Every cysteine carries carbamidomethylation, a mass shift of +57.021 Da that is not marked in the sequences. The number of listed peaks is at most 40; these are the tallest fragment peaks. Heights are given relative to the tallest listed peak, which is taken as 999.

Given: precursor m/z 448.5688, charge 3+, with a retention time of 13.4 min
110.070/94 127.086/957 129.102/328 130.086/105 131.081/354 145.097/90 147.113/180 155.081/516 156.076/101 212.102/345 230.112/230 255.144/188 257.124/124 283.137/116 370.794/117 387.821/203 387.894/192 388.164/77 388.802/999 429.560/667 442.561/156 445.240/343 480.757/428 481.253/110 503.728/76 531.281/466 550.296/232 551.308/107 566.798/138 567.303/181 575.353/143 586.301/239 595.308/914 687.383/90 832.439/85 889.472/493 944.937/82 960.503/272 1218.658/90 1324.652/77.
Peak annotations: 147.113 y1, 575.353 y5, 832.439 y8, 889.472 y9, 445.240 y9^2+, 960.503 y10, 480.757 y10^2+, 531.281 y11^2+, 566.798 y12^2+, 595.308 y13^2+, 429.560 y14^3+, 155.081 b2, 212.102 b3, 283.137 b4, 129.102 y1-18, 130.086 y1-17, 586.301 y13-18^2+, 127.086 a2, 255.144 a4, 442.561 p-18^3+, 230.112 internal-GAT, 257.124 internal-AGGA, 567.303 y12^2+ 13C
Possible sequences:
* GPGATAGGAEKSNVK | 0.99
Modifications: none
Chemical formula: C55H94N18O21
Taxon: Homo sapiens
Observed mass: 1342.685 Da
Order not fixed by the main ion series: G8-E10, K11-V14

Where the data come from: Source organism: Homo sapiens. Ions fragmented via HCD.